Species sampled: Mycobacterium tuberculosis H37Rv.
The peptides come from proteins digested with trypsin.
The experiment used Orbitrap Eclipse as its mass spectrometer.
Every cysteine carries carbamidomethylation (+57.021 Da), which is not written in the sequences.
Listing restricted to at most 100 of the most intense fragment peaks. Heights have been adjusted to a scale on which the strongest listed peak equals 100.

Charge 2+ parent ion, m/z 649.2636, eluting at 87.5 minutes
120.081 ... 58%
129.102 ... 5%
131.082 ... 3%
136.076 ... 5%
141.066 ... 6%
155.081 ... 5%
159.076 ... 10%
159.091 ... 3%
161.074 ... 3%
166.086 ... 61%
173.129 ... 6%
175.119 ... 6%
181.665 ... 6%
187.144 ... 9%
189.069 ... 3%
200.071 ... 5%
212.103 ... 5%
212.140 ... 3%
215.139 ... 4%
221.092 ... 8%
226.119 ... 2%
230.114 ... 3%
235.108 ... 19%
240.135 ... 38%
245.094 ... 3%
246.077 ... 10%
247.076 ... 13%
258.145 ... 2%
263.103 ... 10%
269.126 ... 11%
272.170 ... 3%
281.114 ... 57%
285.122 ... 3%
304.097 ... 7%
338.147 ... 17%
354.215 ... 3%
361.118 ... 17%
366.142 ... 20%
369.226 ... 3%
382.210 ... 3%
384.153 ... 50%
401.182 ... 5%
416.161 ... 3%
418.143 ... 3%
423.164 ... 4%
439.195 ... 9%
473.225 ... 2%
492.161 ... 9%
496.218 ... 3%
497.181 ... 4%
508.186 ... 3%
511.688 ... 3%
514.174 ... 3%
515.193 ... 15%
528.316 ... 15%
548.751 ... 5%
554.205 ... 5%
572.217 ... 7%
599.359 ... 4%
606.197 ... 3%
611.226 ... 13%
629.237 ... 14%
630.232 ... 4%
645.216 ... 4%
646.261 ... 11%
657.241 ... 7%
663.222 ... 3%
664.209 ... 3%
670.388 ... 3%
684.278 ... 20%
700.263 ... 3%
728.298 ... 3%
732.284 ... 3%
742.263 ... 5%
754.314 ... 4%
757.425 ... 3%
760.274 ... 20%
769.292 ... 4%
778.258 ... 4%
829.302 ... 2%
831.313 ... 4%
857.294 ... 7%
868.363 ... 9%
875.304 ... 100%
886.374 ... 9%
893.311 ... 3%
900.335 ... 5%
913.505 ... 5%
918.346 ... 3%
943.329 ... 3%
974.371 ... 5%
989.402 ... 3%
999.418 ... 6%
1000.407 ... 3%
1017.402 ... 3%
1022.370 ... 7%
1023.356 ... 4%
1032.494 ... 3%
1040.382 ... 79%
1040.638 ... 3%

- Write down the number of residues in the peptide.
  It has 14 residues.

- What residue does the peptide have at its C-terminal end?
  Residue: phenylalanine (F).

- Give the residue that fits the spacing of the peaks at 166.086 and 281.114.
  The separation is 115.028, consistent with aspartate (D) at residue mass 115.027.

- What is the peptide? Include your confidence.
  ASVPGGGDMGGMDF [confident]

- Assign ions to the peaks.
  {"imm F": 120.081, "a2+": 131.082, "b2-H2O+": 141.066, "b2+": 159.076, "y1+": 166.086, "PGG internal": 212.103, "b3-H2O+": 240.135, "b3+": 258.145, "y2-H2O+": 263.103, "PGGG internal": 269.126, "y2+": 281.114, "GDM internal": 304.097, "GGDM internal": 361.118, "PGGGD internal": 384.153, "y5-H2O+": 508.186, "PGGGDM internal": 515.193, "y6+": 657.241, "b9-H2O+": 754.314, "b11-H2O+": 868.363, "b11+": 886.374, "y10+": 943.329, "y11-H2O+": 1022.370, "y11+": 1040.382}
Likely co-fragmented peptide: TLEEIQESFNSAAPGNIK/3 at m/z 649.99, with b2+ 215.139, b4+ 473.225, y5+ 528.316, y7+ 670.388, y8+ 757.425